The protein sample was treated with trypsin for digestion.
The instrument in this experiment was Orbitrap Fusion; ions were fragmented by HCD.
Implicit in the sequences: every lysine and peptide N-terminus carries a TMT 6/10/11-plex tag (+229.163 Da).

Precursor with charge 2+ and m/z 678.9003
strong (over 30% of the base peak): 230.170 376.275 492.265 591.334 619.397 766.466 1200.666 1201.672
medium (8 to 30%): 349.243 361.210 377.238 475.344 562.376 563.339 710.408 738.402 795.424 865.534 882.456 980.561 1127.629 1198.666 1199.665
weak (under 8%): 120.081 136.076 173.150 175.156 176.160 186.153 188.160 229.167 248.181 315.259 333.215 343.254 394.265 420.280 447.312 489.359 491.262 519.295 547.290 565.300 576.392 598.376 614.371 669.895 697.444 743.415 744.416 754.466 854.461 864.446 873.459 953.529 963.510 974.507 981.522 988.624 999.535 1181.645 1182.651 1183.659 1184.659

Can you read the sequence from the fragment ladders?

Precursor at m/z 678.9003 and 2+, hence neutral mass 1355.786 Da.

Start at 19.018 (water plus a proton) and follow the y series from the C-terminus:
y1 376.275: +357.257 = K(+229.16)
y2 475.344: +99.069 = V
y3 562.376: +87.032 = S
y4 619.397: +57.021 = G
y5 766.466: +147.069 = F
y6 865.534: +99.068 = V
y7 980.561: +115.027 = D
Mass difference, last y ion to MH+: 376.23 = F with the terminal +229.16

The b-ion series, read from the N-terminus, with a start of 1.007 (one proton):
b1 377.238: +376.231 = F with the terminal +229.16
b2 492.265: +115.027 = D
b3 591.334: +99.069 = V
b4 738.402: +147.068 = F
b5 795.424: +57.022 = G
b6 882.456: +87.032 = S
b7 981.522: +99.066 = V
From the end of the b ladder to the whole peptide (MH+, less water): 357.26 = K(+229.16)

The sequence assigned to this spectrum is FDVFGSVK, and its computed mass is 1355.785 Da.

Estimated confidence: 0.99
Ion assignments: 376.28 = y1, 475.34 = y2, 562.38 = y3, 619.40 = y4, 766.47 = y5, 865.53 = y6, 980.56 = y7, 377.24 = b1, 492.27 = b2, 591.33 = b3, 738.40 = b4, 795.42 = b5, 882.46 = b6, 981.52 = b7, 864.45 = b6-H2O, 963.51 = b7-H2O, 349.24 = a1, 563.34 = a3, 710.41 = a4, 854.46 = a6, 953.53 = a7, 669.90 = precursor-H2O++, 120.08 = imm(F), 230.17 = whole tag